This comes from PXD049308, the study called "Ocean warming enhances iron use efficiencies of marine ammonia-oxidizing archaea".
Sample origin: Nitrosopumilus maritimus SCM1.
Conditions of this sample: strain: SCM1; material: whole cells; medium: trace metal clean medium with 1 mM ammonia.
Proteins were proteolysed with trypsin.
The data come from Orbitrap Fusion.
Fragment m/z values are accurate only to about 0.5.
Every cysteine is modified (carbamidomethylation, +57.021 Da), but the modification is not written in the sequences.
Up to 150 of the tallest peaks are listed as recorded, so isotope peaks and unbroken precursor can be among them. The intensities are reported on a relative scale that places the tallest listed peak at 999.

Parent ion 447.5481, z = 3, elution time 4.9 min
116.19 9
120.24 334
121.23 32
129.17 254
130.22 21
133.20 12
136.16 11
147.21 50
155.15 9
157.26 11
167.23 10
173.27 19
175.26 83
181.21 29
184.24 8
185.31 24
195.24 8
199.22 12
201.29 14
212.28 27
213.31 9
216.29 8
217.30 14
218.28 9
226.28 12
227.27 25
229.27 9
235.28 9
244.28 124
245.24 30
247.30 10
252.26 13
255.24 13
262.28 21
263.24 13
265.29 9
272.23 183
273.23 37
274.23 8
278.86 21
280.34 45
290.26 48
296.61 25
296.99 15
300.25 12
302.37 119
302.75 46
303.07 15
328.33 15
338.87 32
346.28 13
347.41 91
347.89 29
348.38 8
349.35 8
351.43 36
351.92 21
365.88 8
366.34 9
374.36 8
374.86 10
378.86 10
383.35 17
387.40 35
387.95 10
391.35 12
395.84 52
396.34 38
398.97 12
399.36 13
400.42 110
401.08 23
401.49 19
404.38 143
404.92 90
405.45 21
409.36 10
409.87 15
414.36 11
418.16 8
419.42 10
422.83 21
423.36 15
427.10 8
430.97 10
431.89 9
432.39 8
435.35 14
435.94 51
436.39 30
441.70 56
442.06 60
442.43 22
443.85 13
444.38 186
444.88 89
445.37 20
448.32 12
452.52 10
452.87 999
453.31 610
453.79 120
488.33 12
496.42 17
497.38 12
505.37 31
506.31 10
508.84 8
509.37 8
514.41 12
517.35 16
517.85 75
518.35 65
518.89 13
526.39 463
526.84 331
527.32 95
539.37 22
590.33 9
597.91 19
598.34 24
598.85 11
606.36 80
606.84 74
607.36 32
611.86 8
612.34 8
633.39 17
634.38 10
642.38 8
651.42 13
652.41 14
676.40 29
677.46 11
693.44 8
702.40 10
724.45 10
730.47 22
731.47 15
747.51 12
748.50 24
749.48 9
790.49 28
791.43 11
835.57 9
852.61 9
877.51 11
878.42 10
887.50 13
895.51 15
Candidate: ECFPNHRPQR, 0.99
Mods: only the fixed ones
Calculated monoisotopic mass: 1339.6204 Da
Error: +1.6 ppm
Intensity explained: 38%
Protein's organism: Nitrosopumilus maritimus
Precursor neutral mass: 1339.622 Da
Residues the ladder does not order: H6-R7, P8-Q9
Peak annotations: 175.26 y1; 400.42 y3; 347.41 y5(2+); 404.38 y6(2+); 452.87 y7(2+); 302.37 y7(3+); 526.39 y8(2+); 606.36 y9(2+); 290.26 b2; 272.23 b2-18; 120.24 imm(F)